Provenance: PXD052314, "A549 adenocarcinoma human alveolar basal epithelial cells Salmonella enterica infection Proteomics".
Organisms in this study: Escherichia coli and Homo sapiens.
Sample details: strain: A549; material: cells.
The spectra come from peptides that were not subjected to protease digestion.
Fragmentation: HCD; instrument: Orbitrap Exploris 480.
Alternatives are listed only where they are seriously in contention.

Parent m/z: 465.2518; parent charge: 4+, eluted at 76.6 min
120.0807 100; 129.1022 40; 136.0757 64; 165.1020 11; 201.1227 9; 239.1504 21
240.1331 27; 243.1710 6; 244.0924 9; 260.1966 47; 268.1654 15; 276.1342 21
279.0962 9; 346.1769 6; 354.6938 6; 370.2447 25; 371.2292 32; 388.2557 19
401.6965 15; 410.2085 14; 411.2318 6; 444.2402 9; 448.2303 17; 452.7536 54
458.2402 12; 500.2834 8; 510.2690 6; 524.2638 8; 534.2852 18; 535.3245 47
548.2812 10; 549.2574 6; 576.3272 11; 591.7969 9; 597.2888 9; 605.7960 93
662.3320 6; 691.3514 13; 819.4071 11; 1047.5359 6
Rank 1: SRGFKDQIYDIFQKL (prob. 99%)
Modified residues: none | Elemental formula: C86H132N22O24 | Monoisotopic mass: 1856.9785 Da | Error: -0.2 ppm | Backbone bonds with an ion: 9 of 14 | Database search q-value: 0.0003 | Protein: Eukaryotic initiation factor 4A-I (EIF4A1, P60842) | Protein positions: 189-203 | Organism: Homo sapiens
Fragment ions:
120.0807: F immonium
136.0757: Y immonium
243.1710: y2-NH3
244.0924: DQ internal
260.1966: y2
268.1654: y4^2+
276.1342: FQ internal
279.0962: YD internal
346.1769: b6^2+
370.2447: y3-H2O
371.2292: y3-NH3
388.2557: y3
401.6965: b7-NH3^2+
410.2085: b7^2+
448.2303: b4
458.2402: b8-NH3^2+
535.3245: y4
548.2812: b9^2+
576.3272: b5
597.2888: b10-NH3^2+
605.7960: b10^2+
662.3320: b11^2+
691.3514: b6
819.4071: b7